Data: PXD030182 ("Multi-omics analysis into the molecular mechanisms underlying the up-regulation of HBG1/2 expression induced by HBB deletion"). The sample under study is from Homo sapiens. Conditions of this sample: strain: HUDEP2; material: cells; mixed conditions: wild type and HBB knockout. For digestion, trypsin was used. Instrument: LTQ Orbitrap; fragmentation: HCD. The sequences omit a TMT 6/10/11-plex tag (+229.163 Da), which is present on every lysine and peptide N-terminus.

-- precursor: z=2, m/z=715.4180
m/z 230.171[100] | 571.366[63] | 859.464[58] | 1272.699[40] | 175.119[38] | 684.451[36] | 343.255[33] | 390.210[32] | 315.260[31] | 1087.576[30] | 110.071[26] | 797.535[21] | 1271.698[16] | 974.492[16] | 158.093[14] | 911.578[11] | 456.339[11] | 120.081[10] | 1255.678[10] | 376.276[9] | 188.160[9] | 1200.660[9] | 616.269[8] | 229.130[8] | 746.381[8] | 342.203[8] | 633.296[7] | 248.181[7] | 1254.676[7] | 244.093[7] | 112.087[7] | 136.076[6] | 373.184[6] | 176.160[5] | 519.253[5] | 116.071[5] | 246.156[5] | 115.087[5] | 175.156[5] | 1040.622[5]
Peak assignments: 112.09 [immonium R-17]; 158.09 [y1-17]; 175.12 [y1]; 229.13 [y2-17]; 230.17 [intact tag]; 244.09 [int(NE)]; 246.16 [y2]; 315.26 [a1]; 342.20 [int(LDL)]; 343.26 [b1]; 373.18 [y4-17]; 390.21 [y4]; 456.34 [b2]; 519.25 [y5]; 571.37 [b3]; 616.27 [y6-17]; 633.30 [y6]; 684.45 [b4]; 746.38 [y7]; 797.54 [b5]; 859.46 [y8]; 911.58 [b6]; 974.49 [y9]; 1040.62 [b7]; 1087.58 [y10]
Proposed peptide: ILDLLNEGSAR 0.99
PTMs: only the fixed ones; Formula: C59[13C]4H109N16[15N]O20; Calculated monoisotopic mass: 1428.8139 Da; Mass error: +5.3 ppm; Intensity explained: 77%; Bond coverage: 9 of 10; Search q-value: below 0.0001; Measured neutral mass: 1428.821 Da; Residues whose order the peaks leave open: G8-S9